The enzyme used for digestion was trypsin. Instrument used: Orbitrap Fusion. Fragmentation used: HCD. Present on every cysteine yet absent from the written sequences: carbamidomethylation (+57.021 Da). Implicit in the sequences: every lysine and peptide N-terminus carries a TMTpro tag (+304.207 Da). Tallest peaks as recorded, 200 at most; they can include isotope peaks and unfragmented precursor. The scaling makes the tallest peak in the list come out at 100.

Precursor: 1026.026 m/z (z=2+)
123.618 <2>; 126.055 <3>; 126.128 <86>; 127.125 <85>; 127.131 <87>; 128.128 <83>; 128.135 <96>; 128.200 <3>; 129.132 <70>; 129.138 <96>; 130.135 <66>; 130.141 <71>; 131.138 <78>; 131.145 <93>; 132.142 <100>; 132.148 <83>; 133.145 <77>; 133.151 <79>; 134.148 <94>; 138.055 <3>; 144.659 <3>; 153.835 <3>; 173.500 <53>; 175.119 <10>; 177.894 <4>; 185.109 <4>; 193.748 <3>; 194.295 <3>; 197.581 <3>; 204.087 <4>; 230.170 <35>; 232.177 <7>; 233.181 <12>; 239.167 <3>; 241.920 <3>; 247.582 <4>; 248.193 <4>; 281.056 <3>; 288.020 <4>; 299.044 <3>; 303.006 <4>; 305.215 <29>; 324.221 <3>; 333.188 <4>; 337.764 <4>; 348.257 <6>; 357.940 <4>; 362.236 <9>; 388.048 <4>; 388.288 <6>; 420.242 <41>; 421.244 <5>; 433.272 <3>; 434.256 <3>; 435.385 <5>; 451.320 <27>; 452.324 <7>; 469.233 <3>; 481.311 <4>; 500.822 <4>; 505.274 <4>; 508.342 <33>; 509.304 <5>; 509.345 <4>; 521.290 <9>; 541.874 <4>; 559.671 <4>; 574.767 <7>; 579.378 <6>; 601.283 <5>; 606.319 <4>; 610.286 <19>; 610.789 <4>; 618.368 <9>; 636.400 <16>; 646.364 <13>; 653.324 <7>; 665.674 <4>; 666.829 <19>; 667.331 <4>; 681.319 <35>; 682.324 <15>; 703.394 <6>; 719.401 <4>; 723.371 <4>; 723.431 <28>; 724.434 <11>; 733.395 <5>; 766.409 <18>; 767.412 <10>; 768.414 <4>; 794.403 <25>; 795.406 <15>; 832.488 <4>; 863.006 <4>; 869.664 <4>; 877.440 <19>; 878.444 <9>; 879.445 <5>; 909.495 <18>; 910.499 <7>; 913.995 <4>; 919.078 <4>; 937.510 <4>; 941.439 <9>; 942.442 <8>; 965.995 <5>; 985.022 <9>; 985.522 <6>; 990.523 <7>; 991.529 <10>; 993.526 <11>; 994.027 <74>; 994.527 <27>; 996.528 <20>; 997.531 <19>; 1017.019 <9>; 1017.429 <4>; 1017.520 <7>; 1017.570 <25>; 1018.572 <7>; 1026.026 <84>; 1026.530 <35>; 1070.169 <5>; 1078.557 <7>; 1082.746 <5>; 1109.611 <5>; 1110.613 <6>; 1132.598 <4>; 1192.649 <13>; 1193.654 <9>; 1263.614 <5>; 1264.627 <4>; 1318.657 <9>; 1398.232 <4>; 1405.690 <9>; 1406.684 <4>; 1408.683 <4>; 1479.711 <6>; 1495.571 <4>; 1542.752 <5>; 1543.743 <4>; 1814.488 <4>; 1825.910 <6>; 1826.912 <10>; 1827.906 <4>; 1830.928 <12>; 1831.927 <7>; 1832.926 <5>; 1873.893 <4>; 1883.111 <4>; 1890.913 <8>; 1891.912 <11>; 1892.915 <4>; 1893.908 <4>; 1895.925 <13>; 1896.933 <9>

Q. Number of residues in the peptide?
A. Residues: 17.

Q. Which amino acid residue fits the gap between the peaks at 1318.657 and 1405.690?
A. They sit 87.033 apart, and that matches serine (S) (residue mass 87.032).

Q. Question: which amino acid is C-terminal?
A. Arginine (R)

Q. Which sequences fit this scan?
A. GFHSGEDNALITTAASR (0.99)

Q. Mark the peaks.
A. 132.142 tag reporter, 128.135 tag reporter, 129.138 tag reporter, 134.148 tag reporter, 131.145 tag reporter, 127.131 tag reporter, 126.128 tag reporter, 127.125 tag reporter, 1026.026 prec++, 128.128 tag reporter, 132.148 tag reporter, 133.151 tag reporter, 131.138 tag reporter, 133.145 tag reporter, 130.141 tag reporter, 129.132 tag reporter, 130.135 tag reporter, 1026.530 prec++ isotope, 305.215 intact tag, 1017.570 y(10), 666.829 b(10)++, 610.286 b(9)++, 646.364 b(3), 175.119 y(1), 1405.690 y(14), 1318.657 y(13), 618.368 a(3), 1017.019 prec-H2O++, 362.236 b(1), 574.767 b(8)++, 1017.520 prec-H2O++ isotope, 1018.572 y(10) isotope, 509.304 b(2), 601.283 b(9)-H2O++, 1542.752 y(15), 733.395 b(4), 481.311 a(2), 610.789 b(9)++ isotope, 832.488 y(8), 505.274 y(5), 1132.598 y(11), 723.371 b(11)++, 1406.684 y(14) isotope, 1543.743 y(15) isotope, 719.401 y(7), 606.319 y(6), 333.188 y(3), 667.331 b(10)++ isotope
Apparently also in the isolation window: DTCIM[+15.9949]ISGESGAGK, charge 2, m/z 1025.53; its peaks: 451.320 y(1), 508.342 y(2), 521.290 b(2), 579.378 y(3), 636.400 y(4), 681.319 b(3), 723.431 y(5), 794.403 b(4), 909.495 y(7), 941.439 b(5), 996.528 y(8), 1109.611 y(9)